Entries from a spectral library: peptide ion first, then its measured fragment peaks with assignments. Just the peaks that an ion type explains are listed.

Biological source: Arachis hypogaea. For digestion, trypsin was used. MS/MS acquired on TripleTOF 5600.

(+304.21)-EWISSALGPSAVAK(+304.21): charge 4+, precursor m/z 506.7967
434.254,100.0 b1
620.336,80.5 b2
522.356,64.4 y2
451.318,47.7 y1
224.101,26.3 int. GPS-H2O
592.340,19.3 a2
621.431,16.7 y3
978.523,14.6 b6
242.112,8.0 int. GPS
960.499,7.6 b6-H2O
246.107,7.4 int. SSA
313.148,7.3 int. GPSA
933.566,7.0 y7
733.411,6.3 b3
705.417,6.3 a3
802.446,6.1 b4-H2O
Confidence: almost certain